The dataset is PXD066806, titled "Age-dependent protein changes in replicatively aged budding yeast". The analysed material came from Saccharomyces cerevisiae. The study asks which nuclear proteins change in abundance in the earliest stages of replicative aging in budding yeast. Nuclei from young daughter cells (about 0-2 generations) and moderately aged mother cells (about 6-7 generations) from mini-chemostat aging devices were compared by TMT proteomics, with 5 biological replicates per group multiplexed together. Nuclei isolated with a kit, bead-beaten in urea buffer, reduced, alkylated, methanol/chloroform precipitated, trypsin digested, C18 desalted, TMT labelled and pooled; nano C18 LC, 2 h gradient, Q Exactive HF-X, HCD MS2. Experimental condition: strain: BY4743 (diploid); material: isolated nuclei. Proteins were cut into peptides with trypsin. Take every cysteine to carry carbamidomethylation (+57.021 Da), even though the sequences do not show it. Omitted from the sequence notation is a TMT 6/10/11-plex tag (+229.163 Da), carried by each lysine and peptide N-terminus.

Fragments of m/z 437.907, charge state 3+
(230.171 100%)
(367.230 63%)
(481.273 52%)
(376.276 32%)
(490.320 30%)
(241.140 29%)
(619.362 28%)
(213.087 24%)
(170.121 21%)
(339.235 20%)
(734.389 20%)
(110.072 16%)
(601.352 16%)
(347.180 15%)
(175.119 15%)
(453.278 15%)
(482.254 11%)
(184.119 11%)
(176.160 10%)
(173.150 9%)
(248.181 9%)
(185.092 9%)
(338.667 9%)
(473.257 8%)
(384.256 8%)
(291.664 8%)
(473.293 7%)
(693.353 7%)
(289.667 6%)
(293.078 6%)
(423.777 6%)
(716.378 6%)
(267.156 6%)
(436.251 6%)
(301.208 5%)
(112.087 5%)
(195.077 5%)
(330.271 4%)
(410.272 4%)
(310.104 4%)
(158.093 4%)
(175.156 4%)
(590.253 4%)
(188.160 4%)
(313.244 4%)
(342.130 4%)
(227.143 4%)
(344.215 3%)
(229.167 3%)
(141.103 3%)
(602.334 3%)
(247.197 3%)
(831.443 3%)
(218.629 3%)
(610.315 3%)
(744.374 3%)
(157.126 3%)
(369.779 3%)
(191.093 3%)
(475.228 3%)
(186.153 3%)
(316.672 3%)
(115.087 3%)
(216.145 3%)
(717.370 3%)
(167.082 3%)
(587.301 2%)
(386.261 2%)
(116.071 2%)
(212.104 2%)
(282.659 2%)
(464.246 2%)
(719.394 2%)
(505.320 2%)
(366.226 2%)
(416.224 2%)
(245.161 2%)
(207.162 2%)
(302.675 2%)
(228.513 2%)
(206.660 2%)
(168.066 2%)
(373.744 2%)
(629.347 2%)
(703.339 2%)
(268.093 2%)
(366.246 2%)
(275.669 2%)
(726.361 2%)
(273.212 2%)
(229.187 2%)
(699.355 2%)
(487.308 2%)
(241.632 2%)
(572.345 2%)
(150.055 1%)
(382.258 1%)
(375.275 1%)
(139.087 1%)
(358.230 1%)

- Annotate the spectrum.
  [(376.276, "y1 +K"), (490.320, "y2 +N"), (619.362, "y3 +E"), (734.389, "y4 +D"), (831.443, "y5 +P"), (416.224, "y5 2+"), (367.230, "b1 +H"), (184.119, "b1 2+"), (481.273, "b2 +N"), (241.140, "b2 2+"), (289.667, "b3 2+ +P"), (693.353, "b4 +D"), (347.180, "b4 2+"), (473.293, "y2-NH3"), (601.352, "y3-H2O"), (602.334, "y3-NH3"), (716.378, "y4-H2O"), (717.370, "y4-NH3"), (464.246, "b2-NH3"), (338.667, "b4-NH3 2+"), (339.235, "a1"), (453.278, "a2"), (185.092, "PD-CO internal"), (212.104, "NP internal"), (213.087, "PD internal"), (342.130, "PDE internal"), (110.072, "Imm-H"), (230.171, "tag ion")]

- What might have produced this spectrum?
  HNPDENK
Match confidence: 0.99